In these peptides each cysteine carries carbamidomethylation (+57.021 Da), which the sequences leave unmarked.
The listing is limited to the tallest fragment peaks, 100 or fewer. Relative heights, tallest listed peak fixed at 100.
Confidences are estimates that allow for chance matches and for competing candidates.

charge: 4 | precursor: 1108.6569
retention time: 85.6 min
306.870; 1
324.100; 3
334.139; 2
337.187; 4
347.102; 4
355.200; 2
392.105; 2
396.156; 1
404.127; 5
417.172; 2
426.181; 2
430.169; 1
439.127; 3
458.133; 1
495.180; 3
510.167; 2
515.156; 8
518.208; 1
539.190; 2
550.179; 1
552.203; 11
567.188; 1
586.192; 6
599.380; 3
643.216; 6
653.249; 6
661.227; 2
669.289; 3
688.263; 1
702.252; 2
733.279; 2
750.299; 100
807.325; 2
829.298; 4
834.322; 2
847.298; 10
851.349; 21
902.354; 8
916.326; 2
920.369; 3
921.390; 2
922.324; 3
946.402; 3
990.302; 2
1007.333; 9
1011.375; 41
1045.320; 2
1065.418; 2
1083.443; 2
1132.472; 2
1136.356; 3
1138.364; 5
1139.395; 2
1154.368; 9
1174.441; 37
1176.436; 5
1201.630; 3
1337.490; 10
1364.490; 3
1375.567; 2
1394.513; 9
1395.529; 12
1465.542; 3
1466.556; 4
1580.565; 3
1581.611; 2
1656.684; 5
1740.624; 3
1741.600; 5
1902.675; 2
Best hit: EQCDAGWCM[Oxidation]PLGSVCCATGEGWYCDAGYYCTPTGCCR (prob. 90%)
Molecular formula: C180H259N51O63S9
Theoretical neutral mass: 4430.6117 Da
Precursor error: -3.0 ppm
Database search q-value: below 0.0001
Source protein: Uncharacterized protein (SMACR_03324, A0A8S9A071)
Residues: 170-206
Organism: Sordaria macrospora
Neutral mass: 4430.598 Da
Order not shown by the fragments: E1-G6, P10-L11, G12-Y23, C35-R37
Assignments: 324.100: int. YC, 347.102: int. CDA, 355.200: int. PLGS, 392.105: int. CCA, 417.172: y7-H2O++, 426.181: y7++, 430.169: int. DAGW, 439.127: int. YCD, 495.180: y3+, 510.167: int. YCDA, 515.156: b4-H2O+, 518.208: int. CM[Oxidation]PL, 552.203: y4+, 586.192: b5-H2O+, 643.216: b6-H2O+, 653.249: y5+, 661.227: b6+, 733.279: y12++, 750.299: y6+, 829.298: b7-H2O+, 834.322: y7-NH3+, 847.298: b7+, 851.349: y7+, 990.302: b8-NH3+, 1007.333: b8+, 1011.375: y8+, 1136.356: b9-H2O+, 1154.368: b9+, 1174.441: y9+, 1337.490: y10+, 1364.490: b11+, 1394.513: y11+, 1465.542: y12+, 1466.556: y12+ M+1, 1580.565: y13+, 1740.624: y14+

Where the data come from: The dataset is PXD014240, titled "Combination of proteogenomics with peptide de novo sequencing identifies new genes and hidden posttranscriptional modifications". Taxon: Sordaria macrospora. The sample: strain: R19027 (wild type); genotype: wild type; genome: PRJNA391581; material: mycelium; time: 7 days; medium: BMM liquid medium; method: trypsin digestion, pH 8. enzyme=trypsin.